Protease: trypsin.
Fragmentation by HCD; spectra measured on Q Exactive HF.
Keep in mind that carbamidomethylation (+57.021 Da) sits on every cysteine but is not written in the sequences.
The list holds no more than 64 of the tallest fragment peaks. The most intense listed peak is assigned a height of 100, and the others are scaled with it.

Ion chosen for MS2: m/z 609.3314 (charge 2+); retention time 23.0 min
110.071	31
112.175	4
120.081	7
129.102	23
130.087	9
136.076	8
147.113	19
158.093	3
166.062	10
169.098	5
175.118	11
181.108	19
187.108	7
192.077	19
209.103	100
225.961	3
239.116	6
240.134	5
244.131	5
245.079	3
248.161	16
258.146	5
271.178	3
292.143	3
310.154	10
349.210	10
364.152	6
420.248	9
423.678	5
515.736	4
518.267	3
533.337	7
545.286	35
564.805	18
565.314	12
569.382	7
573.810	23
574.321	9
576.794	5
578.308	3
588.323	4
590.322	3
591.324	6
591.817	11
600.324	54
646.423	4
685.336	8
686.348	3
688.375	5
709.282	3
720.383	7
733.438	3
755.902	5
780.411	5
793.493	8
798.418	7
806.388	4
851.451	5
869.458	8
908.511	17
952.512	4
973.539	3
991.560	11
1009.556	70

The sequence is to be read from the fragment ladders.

The precursor ion at m/z 609.3314 carries charge 2+, so its neutral mass is 1216.648 Da.

y ladder from the C-terminus, baseline water + proton = 19.018:
y1 147.113: +128.095 = K
y2 248.161: +101.048 = T
y3 349.210: +101.049 = T
y4 420.248: +71.038 = A
y5 533.337: +113.089 = L/I
y6 646.423: +113.086 = L/I
y7 793.493: +147.070 = F
y8 908.511: +115.018 = D
y9 1009.556: +101.045 = T
From the final y ion to the whole peptide (MH+): 208.10 = a mass that would fit A + H

b series from the N-terminal end, starting value H+ (1.007):
b2 209.103: +208.096 = a mass that would fit A + H
b3 310.154: +101.051 = T
b(n) 685.336: +375.182 = residues not identified by this step
b(n) 798.418: +113.082 = L/I
b(n) 869.458: +71.040 = A
Mass difference, last b ion to MH+ minus H2O: 330.19 = residues not identified by this step

What the steps support is <gap 208.096>TDFLLATTK; they leave the rest open. I and L are not distinguished.

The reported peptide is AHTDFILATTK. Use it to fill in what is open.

AH weighs 208.096, for the gap of 208.096.
The whole peptide comes to 1216.645 Da, against 1216.648 measured.

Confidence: 99%
Peaks accounted for:
147.113: y(1)
248.161: y(2)
349.210: y(3)
420.248: y(4)
533.337: y(5)
646.423: y(6)
793.493: y(7)
908.511: y(8)
1009.556: y(9)
573.810: y(10)^2
209.103: b(2)
310.154: b(3)
685.336: b(6)
798.418: b(7)
869.458: b(8)
129.102: y(1)-18
130.087: y(1)-17
991.560: y(9)-18
564.805: y(10)-18^2
292.143: b(3)-18
780.411: b(7)-18
851.451: b(8)-18
181.108: a(2)
600.324: p-18^2
239.116: int. HT
364.152: int. TDF
110.071: immonium H
120.081: immonium F